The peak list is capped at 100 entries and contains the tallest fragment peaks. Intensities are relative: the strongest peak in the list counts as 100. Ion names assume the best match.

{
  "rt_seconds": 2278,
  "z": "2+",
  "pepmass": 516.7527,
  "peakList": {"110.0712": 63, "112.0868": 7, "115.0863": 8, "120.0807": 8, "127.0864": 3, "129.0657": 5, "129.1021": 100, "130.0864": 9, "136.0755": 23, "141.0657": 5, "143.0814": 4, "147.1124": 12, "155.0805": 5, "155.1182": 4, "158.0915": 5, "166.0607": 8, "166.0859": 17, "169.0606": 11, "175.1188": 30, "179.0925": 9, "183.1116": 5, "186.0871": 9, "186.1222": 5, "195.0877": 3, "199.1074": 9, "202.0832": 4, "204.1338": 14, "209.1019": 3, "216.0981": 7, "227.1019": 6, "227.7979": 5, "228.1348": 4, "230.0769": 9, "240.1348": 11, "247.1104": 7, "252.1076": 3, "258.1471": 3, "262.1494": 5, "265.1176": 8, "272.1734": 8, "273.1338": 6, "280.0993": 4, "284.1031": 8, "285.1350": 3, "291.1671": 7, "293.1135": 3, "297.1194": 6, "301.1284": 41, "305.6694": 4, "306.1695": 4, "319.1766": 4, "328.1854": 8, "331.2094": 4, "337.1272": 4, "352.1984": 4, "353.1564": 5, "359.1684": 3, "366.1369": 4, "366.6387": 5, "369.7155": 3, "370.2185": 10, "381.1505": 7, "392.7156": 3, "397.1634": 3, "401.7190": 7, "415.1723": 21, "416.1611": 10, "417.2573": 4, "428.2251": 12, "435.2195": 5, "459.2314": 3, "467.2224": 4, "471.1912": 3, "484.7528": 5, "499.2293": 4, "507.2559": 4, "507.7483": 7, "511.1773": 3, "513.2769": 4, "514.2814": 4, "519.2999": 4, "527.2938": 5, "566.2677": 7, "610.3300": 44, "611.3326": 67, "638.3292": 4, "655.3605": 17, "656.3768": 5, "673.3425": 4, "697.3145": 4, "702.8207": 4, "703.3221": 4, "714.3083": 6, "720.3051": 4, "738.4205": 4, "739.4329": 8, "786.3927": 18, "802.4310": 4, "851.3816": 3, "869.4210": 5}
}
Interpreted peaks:
147.11 → y1
291.17 → y3
428.23 → y4
527.29 → y5
655.36 → y6
328.19 → y6²⁺
786.39 → y7
467.22 → y8²⁺
247.11 → b2
129.10 → y1-H2O
130.09 → y1-NH3
638.33 → y6-NH3
319.18 → y6-H2O²⁺
435.22 → y8-CH4SO²⁺
183.11 → b2-CH4SO
484.75 → prec-CH4SO²⁺
507.75 → prec-H2O²⁺
110.07 → imm. H
Assignment: VM(+15.99)MQVHGSK
Confidence: 95%
Elemental formula: C42H73N13O13S2
Monoisotopic mass: 1031.4892 Da
Mass error: +1.6 ppm
Explained intensity: 31%
Bonds covered: 7 of 8
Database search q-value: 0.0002
Taxon: Mus musculus
Neutral mass: 1031.491 Da
Order not fixed by the main ion series: G7-S8

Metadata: Organism: Mus musculus. Peptides were produced with trypsin as the protease. Spectra from Orbitrap Exploris 480, fragmentation method HCD.